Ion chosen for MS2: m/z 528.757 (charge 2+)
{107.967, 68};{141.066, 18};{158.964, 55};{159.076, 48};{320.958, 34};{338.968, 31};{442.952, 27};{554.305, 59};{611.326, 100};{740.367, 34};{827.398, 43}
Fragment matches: {"y5": 554.305, "y6 +G": 611.326, "y7 +E": 740.367, "y8 +S": 827.398, "b2 +AS": 159.076, "b2-H2O": 141.066}
Sequence: ASASEGPGPQR
P(correct): 0.99
Mods: none | Elemental formula: C42H69N15O17 | Monoisotopic mass: 1055.4996 Da | Share of listed intensity explained: 58% | Bond coverage: 5 of 10 | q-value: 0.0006 | Protein: RCG40953 (rCG_40953, A6KMN0) | Species: Rattus norvegicus | Measured neutral mass: 1055.499 Da | Cleavage: one end was not made by the enzyme

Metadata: Sample: Rattus norvegicus. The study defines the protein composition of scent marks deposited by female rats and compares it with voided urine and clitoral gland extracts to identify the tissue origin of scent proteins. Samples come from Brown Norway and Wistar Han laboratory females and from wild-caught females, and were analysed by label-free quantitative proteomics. Sample details: method: nanoLC-MS/MS, data-dependent acquisition, label-free. Peptides were generated by digestion with trypsin.